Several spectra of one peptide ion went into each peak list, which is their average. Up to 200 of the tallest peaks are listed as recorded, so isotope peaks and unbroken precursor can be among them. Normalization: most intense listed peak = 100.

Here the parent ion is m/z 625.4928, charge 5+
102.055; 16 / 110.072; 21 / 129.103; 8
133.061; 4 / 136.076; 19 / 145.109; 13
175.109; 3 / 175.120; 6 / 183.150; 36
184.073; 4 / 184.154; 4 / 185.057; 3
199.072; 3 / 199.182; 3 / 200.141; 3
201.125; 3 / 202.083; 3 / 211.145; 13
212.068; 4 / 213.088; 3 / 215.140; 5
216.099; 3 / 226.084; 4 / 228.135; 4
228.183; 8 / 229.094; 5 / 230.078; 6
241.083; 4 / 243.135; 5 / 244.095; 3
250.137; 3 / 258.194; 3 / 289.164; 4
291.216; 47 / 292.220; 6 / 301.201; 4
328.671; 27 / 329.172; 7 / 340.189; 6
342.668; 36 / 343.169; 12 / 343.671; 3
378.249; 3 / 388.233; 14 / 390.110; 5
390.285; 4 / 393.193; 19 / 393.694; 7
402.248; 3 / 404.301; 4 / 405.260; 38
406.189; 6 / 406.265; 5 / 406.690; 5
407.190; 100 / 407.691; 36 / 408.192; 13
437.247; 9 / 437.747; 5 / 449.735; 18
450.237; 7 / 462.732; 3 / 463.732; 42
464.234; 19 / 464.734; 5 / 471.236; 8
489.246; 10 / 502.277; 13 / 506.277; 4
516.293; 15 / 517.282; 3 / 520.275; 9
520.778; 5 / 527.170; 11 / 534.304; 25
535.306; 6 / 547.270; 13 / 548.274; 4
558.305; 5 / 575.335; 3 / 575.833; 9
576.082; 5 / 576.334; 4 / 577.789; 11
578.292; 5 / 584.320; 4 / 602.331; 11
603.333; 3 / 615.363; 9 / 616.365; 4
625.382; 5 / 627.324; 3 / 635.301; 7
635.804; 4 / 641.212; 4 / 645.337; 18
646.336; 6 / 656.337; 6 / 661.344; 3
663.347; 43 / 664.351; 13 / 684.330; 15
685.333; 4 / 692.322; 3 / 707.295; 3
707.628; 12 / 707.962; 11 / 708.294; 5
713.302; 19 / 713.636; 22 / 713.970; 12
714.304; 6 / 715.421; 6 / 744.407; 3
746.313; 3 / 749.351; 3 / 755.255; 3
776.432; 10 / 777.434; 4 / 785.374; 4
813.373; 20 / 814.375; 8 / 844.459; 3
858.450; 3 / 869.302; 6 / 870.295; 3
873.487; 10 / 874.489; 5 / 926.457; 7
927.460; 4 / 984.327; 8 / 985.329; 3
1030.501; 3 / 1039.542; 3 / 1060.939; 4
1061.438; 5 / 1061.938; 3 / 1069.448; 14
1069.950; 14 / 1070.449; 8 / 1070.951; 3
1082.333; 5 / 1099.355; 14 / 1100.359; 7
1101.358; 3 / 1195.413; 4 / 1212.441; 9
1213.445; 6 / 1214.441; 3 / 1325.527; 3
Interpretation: [iTRAQ4plex]-LC[Carbamidomethyl]EHEIIDDNNNHC[Carbamidomethyl]NDIPIEENK[iTRAQ4plex], 99%
Mods: an iTRAQ 4-plex tag on the N-terminus, carbamidomethylation on C2, carbamidomethylation on C14 and an iTRAQ 4-plex tag on K23 | Formula: C123[13C]6H203N37[15N]2O47S2 | Matched intensity: 69%
Matched peaks:
102.055,immonium E
110.072,immonium H
145.109,whole tag
183.150,internal IP-CO
184.154,internal IP-CO iso1
202.083,internal DN-CO
211.145,internal IP
215.140,internal EI-CO
216.099,internal EN-CO
226.084,internal EN-H2O
229.094,internal NN
230.078,internal DN
243.135,internal EI
244.095,internal EN
258.194,b1
291.216,y1
292.220,y1 iso1
340.189,internal PIE
342.668,b4^2+
343.169,b4^2+ iso1
343.671,b4^2+ iso2
388.233,y2-NH3
390.110,internal C[Carbamidomethyl]ND
405.260,y2
406.265,y2 iso1
407.190,b5^2+
407.691,b5^2+ iso1
408.192,b5^2+ iso2
437.247,y6^2+
437.747,y6^2+ iso1
463.732,b6^2+
464.234,b6^2+ iso1
464.734,b6^2+ iso2
516.293,y3-H2O
517.282,y3-NH3
520.275,b7^2+
520.778,b7^2+ iso1
527.170,internal HC[Carbamidomethyl]ND
534.304,y3
535.306,y3 iso1
547.270,b3
548.274,b3 iso1
577.789,b8^2+
578.292,b8^2+ iso1
635.301,b9^2+
635.804,b9^2+ iso1
645.337,y4-H2O
646.336,y4-H2O iso1
656.337,a4
663.347,y4
664.351,y4 iso1
684.330,b4
685.333,b4 iso1
692.322,b10^2+
713.302,b16^3+
713.636,b16^3+ iso1
713.970,b16^3+ iso2
714.304,b16^3+ iso3
749.351,b11^2+
776.432,y5
777.434,y5 iso1
785.374,a5
813.373,b5
814.375,b5 iso1
873.487,y6
874.489,y6 iso1
926.457,b6
927.460,b6 iso1
1039.542,b7
1060.939,b16-NH3^2+
1061.438,b16-NH3^2+ iso1
1061.938,b16-NH3^2+ iso2
1069.448,b16^2+
1069.950,b16^2+ iso1
1070.449,b16^2+ iso2
1070.951,b16^2+ iso3

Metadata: Organism of origin: Plasmodium falciparum. Ions fragmented via HCD.